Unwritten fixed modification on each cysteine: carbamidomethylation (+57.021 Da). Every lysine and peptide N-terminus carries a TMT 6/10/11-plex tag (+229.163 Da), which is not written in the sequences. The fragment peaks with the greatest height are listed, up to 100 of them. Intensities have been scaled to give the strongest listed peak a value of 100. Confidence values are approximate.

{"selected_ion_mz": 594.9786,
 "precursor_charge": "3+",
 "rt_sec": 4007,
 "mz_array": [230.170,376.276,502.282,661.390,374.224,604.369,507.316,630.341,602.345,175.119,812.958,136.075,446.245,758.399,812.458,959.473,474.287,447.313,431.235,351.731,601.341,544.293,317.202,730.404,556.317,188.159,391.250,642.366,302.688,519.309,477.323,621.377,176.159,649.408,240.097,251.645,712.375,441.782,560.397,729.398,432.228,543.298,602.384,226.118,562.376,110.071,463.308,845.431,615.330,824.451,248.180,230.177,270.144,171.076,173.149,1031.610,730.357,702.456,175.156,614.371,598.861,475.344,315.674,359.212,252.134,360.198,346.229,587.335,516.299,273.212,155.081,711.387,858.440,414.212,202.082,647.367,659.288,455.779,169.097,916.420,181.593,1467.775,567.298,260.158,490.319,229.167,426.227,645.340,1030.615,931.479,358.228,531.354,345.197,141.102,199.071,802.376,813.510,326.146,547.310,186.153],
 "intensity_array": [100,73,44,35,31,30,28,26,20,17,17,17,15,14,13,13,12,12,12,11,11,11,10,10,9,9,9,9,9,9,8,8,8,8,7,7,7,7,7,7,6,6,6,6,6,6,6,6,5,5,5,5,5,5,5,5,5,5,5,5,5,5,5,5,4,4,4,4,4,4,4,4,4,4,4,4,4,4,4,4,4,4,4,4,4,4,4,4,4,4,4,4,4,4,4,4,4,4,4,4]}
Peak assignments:
| m/z | ion |
|---|---|
| 376.276 | y1 |
| 475.344 | y2 |
| 562.376 | y3 |
| 649.408 | y4 |
| 414.212 | y9+++ |
| 317.202 | b1 |
| 446.245 | b2 |
| 543.298 | b3 |
| 642.366 | b4 |
| 729.398 | b5 |
| 858.440 | b6 |
| 711.387 | b5-H2O |
| 614.371 | a4 |
| 230.170 | cleaved tag |
Proposed peptides: {"SEPVSEM[Oxidation]ESSVK": 0.90}
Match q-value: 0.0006 | Residues the ladder does not order: M7-E8

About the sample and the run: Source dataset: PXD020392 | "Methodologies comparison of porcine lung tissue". The sample analysed here came from Sus scrofa domesticus. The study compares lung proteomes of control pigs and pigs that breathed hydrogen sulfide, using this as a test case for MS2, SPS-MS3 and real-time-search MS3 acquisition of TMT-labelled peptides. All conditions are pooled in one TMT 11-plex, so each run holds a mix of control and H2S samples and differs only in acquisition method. Proteolysis: trypsin. Instrument: Orbitrap Fusion Lumos (fragmentation by HCD).